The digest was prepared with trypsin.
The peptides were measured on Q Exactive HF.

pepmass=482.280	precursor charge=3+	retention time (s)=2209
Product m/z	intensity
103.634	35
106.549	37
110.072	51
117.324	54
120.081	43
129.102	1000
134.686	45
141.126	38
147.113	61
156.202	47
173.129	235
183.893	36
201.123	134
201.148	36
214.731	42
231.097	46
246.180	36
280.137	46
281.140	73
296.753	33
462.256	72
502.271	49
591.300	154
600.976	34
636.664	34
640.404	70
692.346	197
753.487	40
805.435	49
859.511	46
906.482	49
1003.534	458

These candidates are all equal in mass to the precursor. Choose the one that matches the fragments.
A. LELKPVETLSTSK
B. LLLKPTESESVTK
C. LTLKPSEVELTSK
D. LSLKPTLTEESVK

D
Number of matched b and y ions: 1 for A, 1 for B, 3 for C and 12 for D.

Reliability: 0.99
Peaks accounted for:
- y1-H2O, 129.102
- y1, 147.113
- a2, 173.129
- b2, 201.123
- int(TE), 231.097
- y2, 246.180
- y4, 462.256
- y9^2+, 502.271
- y5, 591.300
- b6, 640.404
- y6, 692.346
- b7, 753.487
- y7, 805.435
- y8, 906.482
- y9, 1003.534